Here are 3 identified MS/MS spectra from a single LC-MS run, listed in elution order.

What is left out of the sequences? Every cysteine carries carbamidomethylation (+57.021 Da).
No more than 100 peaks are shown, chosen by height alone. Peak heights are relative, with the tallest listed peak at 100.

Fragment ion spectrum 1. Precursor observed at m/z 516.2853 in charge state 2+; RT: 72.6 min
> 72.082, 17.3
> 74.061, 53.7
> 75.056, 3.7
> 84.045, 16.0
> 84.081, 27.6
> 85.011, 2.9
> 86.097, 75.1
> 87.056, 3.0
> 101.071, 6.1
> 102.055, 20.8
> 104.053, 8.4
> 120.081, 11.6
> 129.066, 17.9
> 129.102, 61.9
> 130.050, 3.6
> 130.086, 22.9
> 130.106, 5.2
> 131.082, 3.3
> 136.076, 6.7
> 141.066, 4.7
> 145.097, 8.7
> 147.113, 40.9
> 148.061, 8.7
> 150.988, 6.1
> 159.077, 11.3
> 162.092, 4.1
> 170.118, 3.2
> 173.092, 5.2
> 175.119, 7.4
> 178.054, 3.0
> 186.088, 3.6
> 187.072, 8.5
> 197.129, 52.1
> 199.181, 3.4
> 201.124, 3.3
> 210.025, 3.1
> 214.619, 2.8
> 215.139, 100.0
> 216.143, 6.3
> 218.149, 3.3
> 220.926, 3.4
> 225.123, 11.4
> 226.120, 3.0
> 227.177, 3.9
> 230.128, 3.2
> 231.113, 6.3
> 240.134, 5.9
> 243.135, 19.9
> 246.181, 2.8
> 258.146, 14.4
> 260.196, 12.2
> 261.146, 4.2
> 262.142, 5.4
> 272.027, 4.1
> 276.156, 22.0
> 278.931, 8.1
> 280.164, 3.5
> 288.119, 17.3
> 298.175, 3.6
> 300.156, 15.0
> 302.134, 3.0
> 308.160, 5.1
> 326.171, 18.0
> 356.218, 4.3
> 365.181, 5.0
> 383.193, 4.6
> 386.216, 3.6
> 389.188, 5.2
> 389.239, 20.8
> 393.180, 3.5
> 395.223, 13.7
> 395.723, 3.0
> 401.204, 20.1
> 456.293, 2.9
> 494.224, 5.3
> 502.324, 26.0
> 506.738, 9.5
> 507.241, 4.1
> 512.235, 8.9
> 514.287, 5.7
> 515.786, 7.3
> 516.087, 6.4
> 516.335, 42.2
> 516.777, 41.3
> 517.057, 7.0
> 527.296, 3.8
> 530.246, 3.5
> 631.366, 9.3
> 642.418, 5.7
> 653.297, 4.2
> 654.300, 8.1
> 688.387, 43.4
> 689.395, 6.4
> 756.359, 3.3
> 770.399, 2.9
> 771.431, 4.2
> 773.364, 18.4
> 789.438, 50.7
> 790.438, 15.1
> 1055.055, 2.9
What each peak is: 74.061 is immonium T, 84.045 is immonium E-H2O, 84.081 is immonium K-NH3, 86.097 is immonium L/I, 102.055 is a1, 129.102 is y1-H2O, 130.086 is y1-NH3, 130.106 is y1-H2O isotope, 131.082 is int(TG-CO), 141.066 is int(TG-H2O), 147.113 is y1, 159.077 is int(TG), 187.072 is int(GE), 199.181 is int(LI-CO), 215.139 is a2, 216.143 is a2 isotope, 225.123 is b2-H2O, 227.177 is int(LI), 243.135 is b2, 258.146 is y2-H2O, 276.156 is y2, 288.119 is int(TGE), 300.156 is int(GEL), 326.171 is b3-H2O, 356.218 is int(ELI), 383.193 is b4-H2O, 386.216 is y7-H2O++, 389.239 is y3, 395.223 is y7++, 395.723 is y7++ isotope, 401.204 is b4, 502.324 is y4, 512.235 is b5-H2O, 530.246 is b5, 631.366 is y5, 688.387 is y6, 689.395 is y6 isotope, 771.431 is y7-H2O, 789.438 is y7, 790.438 is y7 isotope
Potential peptides:
* EITGELIEK - 0.99
PTMs: none
Observed mass: 1030.556 Da
Residues the ladder does not order: E1-I2

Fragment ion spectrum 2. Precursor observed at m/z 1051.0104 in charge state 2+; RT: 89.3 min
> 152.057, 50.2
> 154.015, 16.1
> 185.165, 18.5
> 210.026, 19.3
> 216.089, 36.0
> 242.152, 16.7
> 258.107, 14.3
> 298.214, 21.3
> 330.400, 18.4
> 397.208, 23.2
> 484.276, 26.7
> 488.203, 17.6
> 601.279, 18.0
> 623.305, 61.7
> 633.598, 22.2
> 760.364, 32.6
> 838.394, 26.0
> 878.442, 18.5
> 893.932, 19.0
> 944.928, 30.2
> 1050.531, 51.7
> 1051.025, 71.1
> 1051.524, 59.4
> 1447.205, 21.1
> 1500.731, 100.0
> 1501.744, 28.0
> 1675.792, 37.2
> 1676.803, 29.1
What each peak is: 185.165 is a2, 397.208 is y3, 601.279 is b6, 623.305 is y5, 760.364 is y6, 944.928 is y17++, 1500.731 is y13, 1501.744 is y13 isotope
Potential peptides:
* IVDGSEPLDNTSIHPESYK - 0.90
PTMs: none
Observed mass: 2100.006 Da
Residues the ladder does not order: I1-V2, D3-E6, P7-I13, P15-E16, S17-K19

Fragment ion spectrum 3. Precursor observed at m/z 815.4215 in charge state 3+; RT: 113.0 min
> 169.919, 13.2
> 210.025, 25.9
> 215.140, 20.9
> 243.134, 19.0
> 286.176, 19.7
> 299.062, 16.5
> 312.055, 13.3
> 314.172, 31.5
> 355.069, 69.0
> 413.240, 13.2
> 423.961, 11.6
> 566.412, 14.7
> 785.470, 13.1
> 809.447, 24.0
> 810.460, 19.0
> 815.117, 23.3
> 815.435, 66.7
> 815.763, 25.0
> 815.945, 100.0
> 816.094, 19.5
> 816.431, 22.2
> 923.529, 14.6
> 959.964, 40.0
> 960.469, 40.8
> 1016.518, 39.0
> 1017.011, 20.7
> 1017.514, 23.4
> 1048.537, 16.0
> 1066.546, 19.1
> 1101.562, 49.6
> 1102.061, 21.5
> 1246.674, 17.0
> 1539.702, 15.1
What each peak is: 215.140 is a2, 243.134 is b2, 286.176 is a3, 314.172 is b3, 413.240 is b4, 959.964 is y16++, 960.469 is y16++ isotope, 1016.518 is y17++, 1017.011 is y17++ isotope, 1017.514 is y17++ 2nd isotope, 1048.537 is y8, 1101.562 is y19++, 1102.061 is y19++ isotope
Potential peptides:
* IEAVLSEAERSPNEKYIPNER - 0.90
PTMs: none
Observed mass: 2443.243 Da
Residues the ladder does not order: I1-E2, S6-N13, E14-R21

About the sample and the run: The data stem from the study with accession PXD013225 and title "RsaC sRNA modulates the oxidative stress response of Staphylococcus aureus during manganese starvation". Sampled organism(s): Staphylococcus aureus. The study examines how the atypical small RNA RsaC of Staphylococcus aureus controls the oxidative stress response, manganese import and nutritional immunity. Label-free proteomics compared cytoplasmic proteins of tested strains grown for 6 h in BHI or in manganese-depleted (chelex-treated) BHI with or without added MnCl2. Experimental condition: material: cytoplasmic proteins; method: label-free nanoLC-MS/MS. Proteins were cut into peptides with trypsin.